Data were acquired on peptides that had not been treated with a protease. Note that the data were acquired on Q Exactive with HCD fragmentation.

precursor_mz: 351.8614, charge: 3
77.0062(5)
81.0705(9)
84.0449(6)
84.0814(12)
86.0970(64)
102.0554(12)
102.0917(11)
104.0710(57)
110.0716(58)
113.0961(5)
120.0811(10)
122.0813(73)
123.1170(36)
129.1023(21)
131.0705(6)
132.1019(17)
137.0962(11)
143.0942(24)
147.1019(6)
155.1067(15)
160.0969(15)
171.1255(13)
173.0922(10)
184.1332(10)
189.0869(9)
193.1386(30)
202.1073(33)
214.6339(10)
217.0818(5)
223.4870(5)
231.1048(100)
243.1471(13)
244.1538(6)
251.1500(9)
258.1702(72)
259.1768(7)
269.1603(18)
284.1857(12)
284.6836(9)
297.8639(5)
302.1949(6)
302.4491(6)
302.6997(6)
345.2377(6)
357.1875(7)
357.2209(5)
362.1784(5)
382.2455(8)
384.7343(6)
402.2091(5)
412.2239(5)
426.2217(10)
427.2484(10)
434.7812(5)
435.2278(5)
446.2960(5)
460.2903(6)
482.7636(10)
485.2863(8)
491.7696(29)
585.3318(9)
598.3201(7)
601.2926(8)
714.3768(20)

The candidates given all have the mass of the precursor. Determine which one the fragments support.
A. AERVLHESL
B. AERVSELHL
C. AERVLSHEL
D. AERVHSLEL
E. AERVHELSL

B. b and y ions matched to peaks: 5 for A, 7 for B, 5 for C, 5 for D and 5 for E.

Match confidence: 0.99
What each peak is: 86.0970 [immonium L/I] | 110.0716 [immonium H] | 491.7696 [y8^2] | 269.1603 [y2] | 132.1019 [y1] | 102.0554 [immonium E] | 427.2484 [y7^2] | 173.0922 [a2] | 482.7636 [y8-H2O^2] | 251.1500 [y2-H2O] | 382.2455 [y3] | 357.1875 [b3] | 598.3201 [y5] | 84.0449 [immonium E-H2O]